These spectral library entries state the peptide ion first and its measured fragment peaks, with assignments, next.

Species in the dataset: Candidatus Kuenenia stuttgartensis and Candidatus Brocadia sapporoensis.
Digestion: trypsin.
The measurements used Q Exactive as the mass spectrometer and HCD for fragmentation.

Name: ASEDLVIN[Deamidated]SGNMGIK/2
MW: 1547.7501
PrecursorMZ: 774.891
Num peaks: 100
110.072 52
112.087 6
113.071 7
120.081 28
129.066 17
129.103 66 y1-H2O
130.066 9
130.087 14 y1-NH3
131.082 9 a2
134.994 7
136.076 100
141.066 18 b2-H2O
141.103 9
143.118 8
147.114 25 y1
158.093 14
159.077 25 b2
159.090 25
169.098 7
170.061 9
171.113 6
173.129 7
175.120 74
185.092 7
185.129 9
185.165 13
187.072 9
197.129 18
199.072 10
199.181 7
201.124 16
204.135 8
213.160 13
215.140 40
216.099 7
217.082 13
217.136 8
225.124 9
226.083 9
227.067 8
229.119 20
242.150 7
243.136 12
244.094 19
244.165 8
245.077 20
270.110 15 b3-H2O
272.172 7
274.187 6
292.132 8
317.219 12 y3
328.188 9 internal DLV
332.110 33 internal SED
340.153 6 internal EDL-H2O
344.127 9
356.148 8
358.165 8 internal EDL
361.152 13
367.168 9
369.179 7
385.138 13 b4-H2O
389.148 14
403.148 29 b4
407.160 8
417.200 7
427.188 10
448.262 14 y4
457.193 8
467.225 18
471.215 7
488.237 19 a5
498.225 14 b5-H2O
505.180 7
506.313 22
516.234 20 b5
545.171 7
596.271 17
615.211 7
615.303 9 b6
619.327 8 y6
621.342 9
632.236 16
692.373 20
706.361 23 y7
731.385 8
733.327 38
757.363 6
820.400 8
821.390 59 y8
846.415 19
878.435 32
917.453 19 y9-NH3
934.472 52 y9
1007.481 12
1020.483 11
1032.479 20
1033.526 21
1121.545 7
1236.563 11
1307.593 13
Est. probability: 98%

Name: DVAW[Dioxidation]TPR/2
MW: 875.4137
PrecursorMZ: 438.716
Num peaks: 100
70.066 29 Imm-P
72.082 28 Imm-V
74.061 6 Imm-T
84.045 6
84.082 30
85.012 5
86.097 60
87.027 4
87.056 2
88.040 7 a1
98.061 2
100.077 2
101.072 5
102.056 5
104.054 2
110.072 14
111.045 2
112.088 3 Imm-R-NH3
113.072 2
115.087 5
117.067 2
118.999 2
120.081 14
126.056 2
127.087 7
129.066 4
129.103 27
130.087 12
134.994 2
136.076 16
141.066 2
141.103 3
142.087 8
143.118 6
146.060 5
147.113 15
149.010 3
155.000 2
155.082 2
157.098 3
158.061 2
158.093 5 y1-NH3
169.098 6
170.082 2
171.114 3
173.072 3
173.130 2
175.088 3
175.120 22 y1
177.103 2
183.151 3
185.166 2
187.108 100 a2
187.144 2
191.119 2
197.129 9
199.109 3
207.063 8
211.146 3
212.105 2
213.125 2
215.103 26 b2
215.139 16
219.078 3
225.074 8
225.124 3
226.120 2
233.130 2
234.146 4
237.111 8
239.090 6
239.126 4
243.135 2
244.167 3
255.077 4
255.146 7 y2-NH3
260.199 2
272.105 2
272.173 8 y2
275.144 12
278.632 2
286.142 2 b3
289.163 4
290.115 2
309.157 2
312.162 3
319.175 2
329.195 8
356.191 4 y3-NH3
373.221 19 y3
428.227 5
452.226 6
484.251 2
527.248 2
549.281 9
573.279 7 y4-H2O
591.293 8 y4
636.314 8
644.318 7 y5-H2O
662.327 19 y5
Est. probability: 90%

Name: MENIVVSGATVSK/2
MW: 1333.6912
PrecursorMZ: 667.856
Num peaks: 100
101.072 16
102.056 14 Imm-E
104.054 36 Imm-M
110.072 27
120.081 12
129.103 100 y1-H2O
130.087 14 y1-NH3
136.076 52
141.103 6
147.113 26 y1
149.046 5
159.092 12
166.061 8
167.056 17
169.134 18
173.130 6
175.120 17
183.114 14
185.166 6
188.075 13
197.129 7
200.140 42
201.124 9
212.104 7
213.160 10
216.099 6 internal SGA
216.135 6 y2-H2O
217.083 6
223.108 16
225.044 13
226.083 6
228.135 21
231.114 11
233.096 40 a2
234.146 24 y2
235.120 21
237.124 6
239.096 14
240.135 14
244.094 15
249.123 8
249.161 8
250.120 14
259.108 5
261.091 61 b2
272.172 8
275.208 5
283.142 5
285.011 13
292.167 6
299.063 8
299.136 14
311.173 10
317.148 6 internal SGAT
319.174 7
322.133 7
327.204 10 internal NIV
333.216 6 y3
355.070 11
357.177 8 internal ENI
359.030 78
375.134 79 b3
398.206 22
410.242 5
416.216 10
434.264 14 y4
443.199 5
460.225 17 a4
470.254 6
479.741 6
480.245 7
485.236 6
486.306 23
488.218 14 b4
497.274 12
498.727 7
501.300 6
505.773 7
515.284 6
542.280 11
542.791 5
545.269 11
562.326 9 y6
596.339 6
615.325 5
649.355 35 y7
654.312 6
658.348 6
702.378 10
748.425 42 y8
753.371 5
821.419 23
840.411 9
847.492 44 y9
953.486 6
958.469 6
960.555 7
1055.513 6
1056.526 6
1074.609 5 y11
Est. probability: 99%